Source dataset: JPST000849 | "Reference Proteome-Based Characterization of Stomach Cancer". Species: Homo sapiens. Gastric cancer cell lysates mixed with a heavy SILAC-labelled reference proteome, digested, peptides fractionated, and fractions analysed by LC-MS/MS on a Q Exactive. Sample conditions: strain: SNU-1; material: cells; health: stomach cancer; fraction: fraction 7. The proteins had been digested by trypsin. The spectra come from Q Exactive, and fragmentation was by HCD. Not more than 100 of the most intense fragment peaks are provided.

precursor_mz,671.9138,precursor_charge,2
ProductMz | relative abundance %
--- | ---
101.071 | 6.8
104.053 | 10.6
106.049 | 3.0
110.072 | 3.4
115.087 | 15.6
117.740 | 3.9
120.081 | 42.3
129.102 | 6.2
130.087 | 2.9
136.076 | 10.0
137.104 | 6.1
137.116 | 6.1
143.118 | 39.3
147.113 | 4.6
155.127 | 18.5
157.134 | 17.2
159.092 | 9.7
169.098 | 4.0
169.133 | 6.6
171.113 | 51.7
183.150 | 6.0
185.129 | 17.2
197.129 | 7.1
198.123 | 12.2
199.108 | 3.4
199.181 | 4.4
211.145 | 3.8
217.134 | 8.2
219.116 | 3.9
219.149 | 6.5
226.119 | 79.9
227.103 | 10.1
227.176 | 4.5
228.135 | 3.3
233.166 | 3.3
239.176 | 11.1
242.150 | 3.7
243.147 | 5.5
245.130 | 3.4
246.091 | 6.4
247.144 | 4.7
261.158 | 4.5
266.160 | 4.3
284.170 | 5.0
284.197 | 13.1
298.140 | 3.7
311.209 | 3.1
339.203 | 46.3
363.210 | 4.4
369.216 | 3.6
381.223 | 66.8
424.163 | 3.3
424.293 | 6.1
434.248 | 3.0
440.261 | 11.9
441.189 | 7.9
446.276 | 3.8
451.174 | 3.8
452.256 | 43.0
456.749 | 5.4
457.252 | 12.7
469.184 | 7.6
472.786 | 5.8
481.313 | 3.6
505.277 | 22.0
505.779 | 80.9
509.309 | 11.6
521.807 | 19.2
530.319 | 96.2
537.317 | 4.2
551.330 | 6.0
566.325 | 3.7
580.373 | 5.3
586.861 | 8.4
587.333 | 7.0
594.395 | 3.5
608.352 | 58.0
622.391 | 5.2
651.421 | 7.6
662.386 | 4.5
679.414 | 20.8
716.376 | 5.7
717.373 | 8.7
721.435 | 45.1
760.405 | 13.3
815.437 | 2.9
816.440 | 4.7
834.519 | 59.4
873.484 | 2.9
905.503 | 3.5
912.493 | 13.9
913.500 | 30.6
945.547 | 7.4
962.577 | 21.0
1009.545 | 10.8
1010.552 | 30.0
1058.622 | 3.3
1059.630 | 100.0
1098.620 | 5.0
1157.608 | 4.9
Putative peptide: GLIPQLIGVAPEK[Label:13C(6)15N(2)] 50% or GLLPQLLGVAPEK[Label:13C(6)15N(2)] 50%
Fragment matches for the leading candidate: immonium Q = 101.071; y1-H2O = 137.116; a2 = 143.118; y1 = 155.127; internal AP = 169.098; b2 = 171.113; internal IP-CO = 183.150; internal PQ-CO = 198.123; internal PE-CO = 199.108; internal LI-CO = 199.181; internal IP = 211.145; internal PQ = 226.119; internal PE = 227.103; internal LI = 227.176; internal GVA = 228.135; internal QL = 242.150; y2-H2O = 266.160; y2 = 284.170; b3 = 284.197; internal APE = 298.140; internal IPQ = 339.203; y3-H2O = 363.210; y3 = 381.223; y4-H2O = 434.248; y4 = 452.256; y9-H2O^2 = 472.786; a5 = 481.313; b5 = 509.309; y10-NH3^2 = 521.807; y10^2 = 530.319; y5 = 551.330; y11^2 = 586.861; a6 = 594.395; y6 = 608.352; b6 = 622.391; y7 = 721.435; y8 = 834.519; y9-NH3 = 945.547; y9 = 962.577; y10 = 1059.630